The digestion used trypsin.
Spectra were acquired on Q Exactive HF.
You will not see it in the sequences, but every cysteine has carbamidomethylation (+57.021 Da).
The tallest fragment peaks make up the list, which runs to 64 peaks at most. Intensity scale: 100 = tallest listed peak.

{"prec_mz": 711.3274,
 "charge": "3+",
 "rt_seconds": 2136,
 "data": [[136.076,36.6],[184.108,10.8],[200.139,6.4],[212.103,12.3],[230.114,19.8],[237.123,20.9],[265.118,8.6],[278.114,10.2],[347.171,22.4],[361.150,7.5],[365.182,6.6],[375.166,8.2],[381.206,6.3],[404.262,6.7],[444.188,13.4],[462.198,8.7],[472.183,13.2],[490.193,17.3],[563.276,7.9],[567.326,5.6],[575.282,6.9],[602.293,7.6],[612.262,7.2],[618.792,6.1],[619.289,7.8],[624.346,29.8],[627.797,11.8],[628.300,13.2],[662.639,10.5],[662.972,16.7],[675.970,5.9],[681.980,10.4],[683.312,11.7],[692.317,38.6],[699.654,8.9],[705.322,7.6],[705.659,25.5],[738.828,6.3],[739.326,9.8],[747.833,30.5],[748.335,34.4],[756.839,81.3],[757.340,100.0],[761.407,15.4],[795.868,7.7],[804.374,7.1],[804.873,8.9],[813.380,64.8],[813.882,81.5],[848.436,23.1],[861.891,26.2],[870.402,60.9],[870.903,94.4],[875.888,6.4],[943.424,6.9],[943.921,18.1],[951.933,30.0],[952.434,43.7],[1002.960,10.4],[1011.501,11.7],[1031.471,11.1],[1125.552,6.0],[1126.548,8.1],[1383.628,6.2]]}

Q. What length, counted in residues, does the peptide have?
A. 18 residues long.

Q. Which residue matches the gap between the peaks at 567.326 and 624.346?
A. Measured gap 57.020 versus residue mass 57.021: a match to glycine (G).

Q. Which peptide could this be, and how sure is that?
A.
* AGTYNLEEENYSHGYRTK	0.99

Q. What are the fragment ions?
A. 136.076 is Imm-Y, 212.103 is b3-H2O, 230.114 is b3, 237.123 is int(TY-CO), 265.118 is int(TY), 278.114 is int(YN), 375.166 is b4-H2O, 381.206 is y6++, 404.262 is y3, 490.193 is b5-NH3, 563.276 is y9++, 567.326 is y4, 602.293 is b6-H2O, 618.792 is y10-H2O++, 619.289 is y10-NH3++, 624.346 is y5, 627.797 is y10++, 628.300 is y10++ iso1, 683.312 is y11-H2O++, 692.317 is y11++, 705.322 is p-H2O+++, 747.833 is y12-H2O++, 748.335 is y12-H2O++ iso1, 756.839 is y12++, 757.340 is y12++ iso1, 761.407 is y6, 804.374 is y13-H2O++, 804.873 is y13-NH3++, 813.380 is y13++, 813.882 is y13++ iso1, 848.436 is y7, 861.891 is y14-NH3++, 870.402 is y14++, 870.903 is y14++ iso1, 943.424 is y15-NH3++, 951.933 is y15++, 952.434 is y15++ iso1, 1011.501 is y8, 1125.552 is y9, 1126.548 is y9 iso1, 1383.628 is y11

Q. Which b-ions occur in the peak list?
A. b3.

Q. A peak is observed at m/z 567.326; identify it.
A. m/z 567.326 corresponds to y4, i.e. the last 4 residues (YRTK), charge 1+.

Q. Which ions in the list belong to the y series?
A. y3, y4, y5, y6, y7, y8, y9, y10, y11, y12, y13, y14 and y15.

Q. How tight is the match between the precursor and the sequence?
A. We calculate m/z 711.3275, so the error is -0.1 ppm.